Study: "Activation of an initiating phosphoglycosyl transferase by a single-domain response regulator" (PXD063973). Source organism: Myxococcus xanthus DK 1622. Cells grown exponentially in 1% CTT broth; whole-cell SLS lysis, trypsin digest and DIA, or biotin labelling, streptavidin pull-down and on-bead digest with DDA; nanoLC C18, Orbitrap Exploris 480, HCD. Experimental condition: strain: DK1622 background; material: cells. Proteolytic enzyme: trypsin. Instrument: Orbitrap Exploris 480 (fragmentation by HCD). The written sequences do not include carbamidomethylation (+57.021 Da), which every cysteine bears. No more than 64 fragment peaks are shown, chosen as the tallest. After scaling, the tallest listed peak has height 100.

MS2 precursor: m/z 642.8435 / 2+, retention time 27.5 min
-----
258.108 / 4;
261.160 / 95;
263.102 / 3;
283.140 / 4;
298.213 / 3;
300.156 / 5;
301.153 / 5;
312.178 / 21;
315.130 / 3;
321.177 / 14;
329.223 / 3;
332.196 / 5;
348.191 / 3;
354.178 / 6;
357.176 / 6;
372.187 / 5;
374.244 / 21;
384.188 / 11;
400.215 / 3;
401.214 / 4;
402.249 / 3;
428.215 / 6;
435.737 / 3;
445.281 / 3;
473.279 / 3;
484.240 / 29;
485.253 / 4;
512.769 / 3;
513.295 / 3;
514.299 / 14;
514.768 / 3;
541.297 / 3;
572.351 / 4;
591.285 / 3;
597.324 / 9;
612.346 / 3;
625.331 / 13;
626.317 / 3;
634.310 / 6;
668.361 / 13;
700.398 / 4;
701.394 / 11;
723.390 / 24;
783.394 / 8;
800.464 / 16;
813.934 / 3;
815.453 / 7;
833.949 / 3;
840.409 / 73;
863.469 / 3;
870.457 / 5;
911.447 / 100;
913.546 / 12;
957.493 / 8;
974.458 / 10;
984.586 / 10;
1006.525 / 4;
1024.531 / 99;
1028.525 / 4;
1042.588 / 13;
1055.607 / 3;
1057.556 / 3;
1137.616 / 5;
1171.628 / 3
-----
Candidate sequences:
1. FLLAGDAIYSSK	99%
Modified residues: none
Elemental formula: C60H93N13O18
Calculated monoisotopic mass: 1283.6762 Da
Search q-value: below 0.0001
Peaks accounted for: 321.177 (y3), 484.240 (y4), 597.324 (y5), 668.361 (y6), 783.394 (y7), 840.409 (y8), 911.447 (y9), 1024.531 (y10), 512.769 (y10(2+)), 1137.616 (y11), 261.160 (b2), 374.244 (b3), 445.281 (b4), 1006.525 (y10-H2O), 298.213 (internal LLA), 300.156 (internal DAI), 315.130 (internal AGDA), 348.191 (internal AIY), 357.176 (internal LAGD)
Another precursor seems to contribute: SAAAALVEVAVQR, 2+, precursor 642.87. Ions: 301.153 (b4), 372.187 (b5), 402.249 (y3), 572.351 (y5), 701.394 (y6), 800.464 (y7), 913.546 (y8), 984.586 (y9)